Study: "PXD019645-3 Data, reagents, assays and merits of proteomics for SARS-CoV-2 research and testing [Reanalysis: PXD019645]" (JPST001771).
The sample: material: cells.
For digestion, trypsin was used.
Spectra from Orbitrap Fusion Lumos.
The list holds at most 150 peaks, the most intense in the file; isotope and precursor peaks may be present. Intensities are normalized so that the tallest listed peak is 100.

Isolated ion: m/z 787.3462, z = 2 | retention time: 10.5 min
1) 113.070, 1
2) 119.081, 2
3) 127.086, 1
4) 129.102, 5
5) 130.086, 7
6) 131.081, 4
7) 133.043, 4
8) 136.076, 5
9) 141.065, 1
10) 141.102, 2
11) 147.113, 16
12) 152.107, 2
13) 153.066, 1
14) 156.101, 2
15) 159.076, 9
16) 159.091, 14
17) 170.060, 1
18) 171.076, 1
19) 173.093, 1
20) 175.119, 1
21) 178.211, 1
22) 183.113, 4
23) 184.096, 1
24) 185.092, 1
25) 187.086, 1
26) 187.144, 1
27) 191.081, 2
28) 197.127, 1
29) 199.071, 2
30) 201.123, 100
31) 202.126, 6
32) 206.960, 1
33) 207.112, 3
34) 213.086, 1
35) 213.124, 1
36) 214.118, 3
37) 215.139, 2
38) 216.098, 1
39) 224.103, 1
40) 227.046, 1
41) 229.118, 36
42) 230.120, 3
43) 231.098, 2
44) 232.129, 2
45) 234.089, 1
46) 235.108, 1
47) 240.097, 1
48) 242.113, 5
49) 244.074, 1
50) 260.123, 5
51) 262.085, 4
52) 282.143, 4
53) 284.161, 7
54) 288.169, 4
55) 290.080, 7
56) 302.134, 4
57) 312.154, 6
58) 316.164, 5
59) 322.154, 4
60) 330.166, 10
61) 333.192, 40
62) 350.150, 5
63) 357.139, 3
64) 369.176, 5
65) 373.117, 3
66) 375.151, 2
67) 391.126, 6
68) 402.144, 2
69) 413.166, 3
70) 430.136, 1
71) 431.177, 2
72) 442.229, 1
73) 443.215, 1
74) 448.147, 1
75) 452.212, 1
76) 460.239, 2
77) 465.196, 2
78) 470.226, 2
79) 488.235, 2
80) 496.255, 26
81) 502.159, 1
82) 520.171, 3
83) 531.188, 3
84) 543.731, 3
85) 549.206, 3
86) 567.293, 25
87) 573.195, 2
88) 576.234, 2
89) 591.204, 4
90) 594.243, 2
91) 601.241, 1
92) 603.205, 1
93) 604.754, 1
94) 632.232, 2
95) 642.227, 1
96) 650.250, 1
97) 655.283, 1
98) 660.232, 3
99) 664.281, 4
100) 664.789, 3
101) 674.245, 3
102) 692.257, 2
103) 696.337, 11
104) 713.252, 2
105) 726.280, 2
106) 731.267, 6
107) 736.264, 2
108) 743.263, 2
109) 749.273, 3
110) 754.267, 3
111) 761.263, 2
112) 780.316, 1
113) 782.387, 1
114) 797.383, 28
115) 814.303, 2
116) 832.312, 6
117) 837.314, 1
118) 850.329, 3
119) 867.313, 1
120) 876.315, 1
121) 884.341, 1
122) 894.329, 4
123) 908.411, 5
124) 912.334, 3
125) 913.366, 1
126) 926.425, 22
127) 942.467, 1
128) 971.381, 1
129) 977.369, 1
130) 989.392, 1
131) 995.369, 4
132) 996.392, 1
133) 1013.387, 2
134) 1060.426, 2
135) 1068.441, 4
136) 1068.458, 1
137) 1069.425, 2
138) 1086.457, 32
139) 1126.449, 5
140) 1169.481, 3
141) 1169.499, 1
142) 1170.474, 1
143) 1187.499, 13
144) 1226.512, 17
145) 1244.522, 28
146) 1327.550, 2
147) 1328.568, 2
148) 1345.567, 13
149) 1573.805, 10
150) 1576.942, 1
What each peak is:
ion	m/z
y1 +K	147.11
y2 +W	333.19
y3 +Y	496.26
y4 +A	567.29
y5 +E	696.34
y6 +T	797.38
y7 +E	926.43
y8 +C[+57.0215]	1086.46
y8++	543.73
y9 +T	1187.50
y10 +G	1244.52
y11 +T	1345.57
b2 +DL	229.12
b3 +T	330.17
b5 +GT	488.24
y1-H2O	129.10
y1-NH3	130.09
y2-NH3	316.16
y7-H2O	908.41
y8-H2O	1068.44
y8-NH3	1069.43
y9-H2O	1169.50
y10-H2O	1226.51
y11-H2O	1327.55
y11-H2O++	664.28
b3-H2O	312.15
b4-H2O	369.18
b5-H2O	470.23
b9-H2O	989.39
b10-H2O	1060.43
a2	201.12
a5	460.24
internal TG-CO	131.08
internal TG-H2O	141.07
internal TG	159.08
internal LT-CO	187.14
internal LT-H2O	197.13
internal AY-CO	207.11
internal ET-H2O	213.09
internal LT	215.14
internal ET	231.10
internal TC[+57.0215]-CO	234.09
internal AY	235.11
internal TGT-H2O	242.11
internal TC[+57.0215]-H2O	244.07
internal TGT	260.12
internal TC[+57.0215]	262.09
internal C[+57.0215]E	290.08
internal TEA	302.13
internal YW-CO	322.15
internal YW	350.15
internal TC[+57.0215]E-H2O	373.12
internal TC[+57.0215]E	391.13
internal ETEA	431.18
internal GTC[+57.0215]E	448.15
internal TEAY	465.20
internal C[+57.0215]ETE	520.17
imm(C(cam))	133.04
imm(Y)	136.08
imm(W)	159.09
a2 13C	202.13
b2 13C	230.12
y11-H2O++ 13C	664.79
Putative peptide: DLTGTC[+57.0215]ETEAYWK - very strong, 99%
Error: +0.8 ppm
Explained intensity: 77%
Backbone bonds with an ion: 11 of 12
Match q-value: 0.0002
Neutral mass: 1572.678 Da
Residues whose order the peaks leave open: D1-L2